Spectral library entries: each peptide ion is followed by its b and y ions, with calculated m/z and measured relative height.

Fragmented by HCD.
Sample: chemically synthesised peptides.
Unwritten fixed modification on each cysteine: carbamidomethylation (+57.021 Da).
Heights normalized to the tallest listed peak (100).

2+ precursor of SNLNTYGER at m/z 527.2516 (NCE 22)
175.119|5%[y1] 202.082|100%[b2] 304.162|3%[y2] 315.166|32%[b3]
361.183|27%[y3] 426.714|14%[y7(2+)] 429.209|10%[b4] 483.736|6%[y8(2+)]
524.246|33%[y4] 530.257|8%[b5] 625.294|36%[y5] 693.320|2%[b6]
739.337|59%[y6] 852.421|38%[y7]

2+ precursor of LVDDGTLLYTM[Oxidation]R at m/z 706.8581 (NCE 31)
175.119|11%[y1] 213.160|71%[b2] 322.154|8%[y2] 328.187|21%[b3]
423.202|38%[y3] 443.214|9%[b4] 586.265|80%[y4] 601.283|8%[b6]
699.349|70%[y5] 714.367|5%[b7] 812.433|44%[y6] 827.451|1%[b8]
913.481|15%[y7] 970.503|34%[y8] 1085.530|24%[y9] 1200.557|100%[y10]
1299.625|7%[y11]

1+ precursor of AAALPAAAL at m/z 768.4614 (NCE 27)
143.081|1%[b2] 214.119|13%[b3] 274.176|2%[y3] 327.203|10%[b4]
424.255|9%[b5] 442.266|100%[y5] 495.293|12%[b6] 555.350|7%[y6]
566.330|22%[b7] 637.367|18%[b8]

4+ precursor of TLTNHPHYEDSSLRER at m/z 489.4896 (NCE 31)
175.119|4%[y1] 215.139|12%[b2] 374.209|29%[y6(2+)] 431.206|5%[y10(3+)]
431.723|5%[y7(2+)] 463.557|13%[y11(3+)] 496.244|5%[y8(2+)] 509.243|14%[y12(3+)]
547.257|8%[b9(2+)] 577.775|20%[y9(2+)] 580.940|64%[y14(3+)] 618.634|12%[y15(3+)]
646.305|18%[y10(2+)] 694.831|100%[y11(2+)] 747.411|4%[y6] 763.361|7%[y12(2+)]
820.382|2%[y13(2+)]

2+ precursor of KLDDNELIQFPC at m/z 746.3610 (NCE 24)
179.048|4%[y1] 276.101|100%[y2] 423.170|19%[y3] 471.251|1%[b8(2+)]
535.280|1%[b9(2+)] 551.228|4%[y4] 608.814|1%[b10(2+)] 715.326|1%[b6]
828.410|4%[b7] 941.494|11%[b8] 1069.552|15%[b9] 1216.621|41%[b10]